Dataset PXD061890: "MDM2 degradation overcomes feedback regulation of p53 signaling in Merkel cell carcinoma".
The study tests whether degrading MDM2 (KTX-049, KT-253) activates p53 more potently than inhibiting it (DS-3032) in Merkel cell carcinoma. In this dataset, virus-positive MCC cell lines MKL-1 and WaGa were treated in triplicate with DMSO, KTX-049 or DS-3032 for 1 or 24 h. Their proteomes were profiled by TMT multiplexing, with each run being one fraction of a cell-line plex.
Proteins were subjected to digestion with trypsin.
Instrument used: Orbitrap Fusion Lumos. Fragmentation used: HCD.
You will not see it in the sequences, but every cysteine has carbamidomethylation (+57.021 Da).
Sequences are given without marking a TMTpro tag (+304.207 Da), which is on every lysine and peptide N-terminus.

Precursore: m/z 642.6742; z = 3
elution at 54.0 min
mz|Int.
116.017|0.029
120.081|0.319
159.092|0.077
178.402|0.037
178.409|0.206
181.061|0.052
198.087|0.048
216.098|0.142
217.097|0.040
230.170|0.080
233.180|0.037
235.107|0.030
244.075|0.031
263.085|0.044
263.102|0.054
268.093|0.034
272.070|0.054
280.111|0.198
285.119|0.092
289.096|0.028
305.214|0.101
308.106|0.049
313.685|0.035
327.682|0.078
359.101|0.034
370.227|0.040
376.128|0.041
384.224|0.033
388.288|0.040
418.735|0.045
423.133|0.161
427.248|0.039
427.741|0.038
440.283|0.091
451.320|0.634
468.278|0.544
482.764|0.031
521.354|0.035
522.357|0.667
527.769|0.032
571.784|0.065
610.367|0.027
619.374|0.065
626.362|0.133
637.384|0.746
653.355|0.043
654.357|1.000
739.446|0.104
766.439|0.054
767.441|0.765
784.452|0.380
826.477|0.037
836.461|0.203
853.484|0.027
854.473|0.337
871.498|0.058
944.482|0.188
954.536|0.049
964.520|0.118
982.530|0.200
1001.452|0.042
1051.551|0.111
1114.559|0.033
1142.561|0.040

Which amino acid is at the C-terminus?
Lysine, i.e. K.

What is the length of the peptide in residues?
It contains 10 residues.

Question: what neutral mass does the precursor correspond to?
1925.001 Da, the result of (m/z minus 1.00728) times 3.

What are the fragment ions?
immonium F (120.081), immonium W (159.092), internal-SQ-18 (198.087), internal-SQ (216.098), internal-FD-28 (235.107), internal-FD (263.102), internal-CF-28 (280.111), internal-QC (289.096), intact tag (305.214), internal-CF (308.106), internal-SQC (376.128), internal-CFD (423.133), a1 (440.283), y1 (451.320), b1 (468.278), y2 (522.357), y6-18^2 (527.769), y3-18 (619.374), a2 (626.362), y3 (637.384), b2 (654.357), a3 (739.446), y4-18 (766.439), b3 (767.441), y4 (784.452), a4 (826.477), b4-18 (836.461), b4 (854.473), y5 (944.482), a5 (954.536), b5-18 (964.520), b5 (982.530), a6 (1114.559), b6 (1142.561)

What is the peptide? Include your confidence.
YWLSQCFDAK
How sure: 0.99

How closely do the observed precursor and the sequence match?
Error in ppm: +0.3 (calculated m/z 642.6740).

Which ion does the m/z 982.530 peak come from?
The signal at m/z 982.530 is annotated b5: the first 5 residues (YWLSQ), charge 1+.

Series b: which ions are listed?
b1, b2, b3, b4, b5 and b6.

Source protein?
Ubiquitin-associated and SH3 domain-containing protein B (UBASH3B, Q8TF42), residues 402 to 411.